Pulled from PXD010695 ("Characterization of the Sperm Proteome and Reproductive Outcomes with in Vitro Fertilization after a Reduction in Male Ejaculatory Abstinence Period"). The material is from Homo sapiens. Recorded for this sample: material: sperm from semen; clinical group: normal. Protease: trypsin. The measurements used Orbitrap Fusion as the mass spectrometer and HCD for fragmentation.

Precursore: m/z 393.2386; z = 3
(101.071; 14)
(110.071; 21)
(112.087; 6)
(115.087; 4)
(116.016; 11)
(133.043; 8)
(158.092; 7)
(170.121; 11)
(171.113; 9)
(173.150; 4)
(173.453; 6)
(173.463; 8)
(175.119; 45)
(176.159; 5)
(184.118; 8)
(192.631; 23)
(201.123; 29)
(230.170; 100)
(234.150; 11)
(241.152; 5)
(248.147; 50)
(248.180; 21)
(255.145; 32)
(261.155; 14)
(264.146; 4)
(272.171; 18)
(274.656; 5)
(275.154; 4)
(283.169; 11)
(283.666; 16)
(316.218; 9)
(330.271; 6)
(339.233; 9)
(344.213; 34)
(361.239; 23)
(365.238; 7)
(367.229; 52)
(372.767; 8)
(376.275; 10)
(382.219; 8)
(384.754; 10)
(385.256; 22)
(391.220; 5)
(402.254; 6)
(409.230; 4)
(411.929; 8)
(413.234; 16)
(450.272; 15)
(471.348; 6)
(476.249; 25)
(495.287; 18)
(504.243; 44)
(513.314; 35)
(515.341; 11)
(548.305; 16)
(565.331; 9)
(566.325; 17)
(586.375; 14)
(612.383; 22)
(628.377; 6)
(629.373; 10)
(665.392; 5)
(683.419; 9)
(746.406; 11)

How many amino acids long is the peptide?
Its length is 8 residues.

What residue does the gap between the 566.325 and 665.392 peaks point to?
The gap equals 99.067 and corresponds to valine (V), which has a residue mass of 99.068.

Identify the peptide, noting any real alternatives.
[TMT6plex]-HQAVQLPR
Confidence: very strong
Close rivals: nothing close

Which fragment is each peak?
101.071 [Imm-Q], 110.071 [Imm-H], 112.087 [Imm-R-NH3], 158.092 [y1-NH3], 171.113 [internal AV], 175.119 [y1], 184.118 [b1²⁺], 230.170 [tag ion], 248.147 [b2²⁺], 255.145 [y2-NH3], 272.171 [y2], 275.154 [b3-NH3²⁺], 283.666 [b3²⁺], 339.233 [a1], 367.229 [b1], 385.256 [y3], 495.287 [b2], 513.314 [y4], 566.325 [b3], 612.383 [y5], 665.392 [b4], 683.419 [y6]

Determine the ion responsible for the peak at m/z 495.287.
Identity of m/z 495.287: b2 - the first 2 residues (HQ), charge 1+.